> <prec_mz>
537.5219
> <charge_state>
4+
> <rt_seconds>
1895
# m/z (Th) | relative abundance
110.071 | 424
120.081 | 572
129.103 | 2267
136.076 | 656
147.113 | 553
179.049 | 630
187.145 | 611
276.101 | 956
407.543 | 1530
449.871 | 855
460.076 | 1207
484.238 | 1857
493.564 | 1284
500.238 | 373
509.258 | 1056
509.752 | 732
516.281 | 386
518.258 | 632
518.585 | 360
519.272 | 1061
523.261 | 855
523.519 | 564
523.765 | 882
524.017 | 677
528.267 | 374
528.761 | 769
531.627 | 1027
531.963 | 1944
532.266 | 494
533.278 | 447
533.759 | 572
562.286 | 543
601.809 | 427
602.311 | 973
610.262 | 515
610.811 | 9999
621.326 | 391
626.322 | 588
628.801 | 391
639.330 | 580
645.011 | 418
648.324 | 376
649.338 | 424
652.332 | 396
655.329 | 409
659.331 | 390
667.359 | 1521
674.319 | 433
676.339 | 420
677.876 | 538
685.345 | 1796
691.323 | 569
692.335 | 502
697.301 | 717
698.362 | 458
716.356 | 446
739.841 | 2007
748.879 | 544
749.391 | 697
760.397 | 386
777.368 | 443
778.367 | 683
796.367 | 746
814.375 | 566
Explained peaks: y1 +K (147.11), y10^2 (562.29), y11^2 +P (610.81), y11^3 (407.54), y12^2 +L (667.36), y14^2 +SV (760.40), b8 (814.38), y1-H2O (129.10), y11-H2O^2 (601.81), b6-H2O (610.26), b7-H2O (697.30), b8-H2O (796.37), parent^3 (716.36), imm(H) (110.07)
Putative peptide: EGTGPWSVLPGGQQRPHSEK - good
Molecular formula: C93H143N29O30
Intensity explained: 36%
Neutral mass: 2146.058 Da
Order taken from the database: E1-W6, S7-V8, G11-E19

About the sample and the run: Sample conditions: run type: standard. MS/MS fragmentation: HCD. Origin: chemical peptide synthesis.